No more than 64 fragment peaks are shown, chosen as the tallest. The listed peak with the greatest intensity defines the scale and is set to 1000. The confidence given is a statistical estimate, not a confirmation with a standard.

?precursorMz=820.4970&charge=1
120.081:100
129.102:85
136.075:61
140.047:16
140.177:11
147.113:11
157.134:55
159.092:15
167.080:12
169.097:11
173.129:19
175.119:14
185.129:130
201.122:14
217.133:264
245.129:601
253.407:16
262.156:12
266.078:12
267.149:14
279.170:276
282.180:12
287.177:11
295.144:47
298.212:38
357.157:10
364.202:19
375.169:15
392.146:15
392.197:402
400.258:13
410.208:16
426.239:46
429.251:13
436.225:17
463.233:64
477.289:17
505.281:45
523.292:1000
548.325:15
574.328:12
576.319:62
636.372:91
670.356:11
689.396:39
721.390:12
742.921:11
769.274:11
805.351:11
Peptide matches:
- AIIPFFI (toss-up)
- AILPFFI (toss-up)
The sequence fits with Ile and with Leu.
Observed mass: 819.490 Da
Ion assignments for the first candidate: 279.170 (y2+) | 426.239 (y3+) | 523.292 (y4+) | 636.372 (y5+) | 185.129 (b2+) | 298.212 (b3+) | 689.396 (b6+) | 505.281 (y4-H2O+) | 157.134 (a2+) | 217.133 (int. PF-CO) | 245.129 (int. PF) | 267.149 (int. FF-CO) | 295.144 (int. FF) | 392.197 (int. PFF) | 120.081 (F immonium)

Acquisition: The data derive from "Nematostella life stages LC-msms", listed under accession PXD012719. Species of origin: Nematostella vectensis. The sample was digested using trypsin. Acquisition instrument: Q Exactive. These are deconvoluted peaks, so an ion of higher charge, the precursor included, can appear at its 1+ m/z.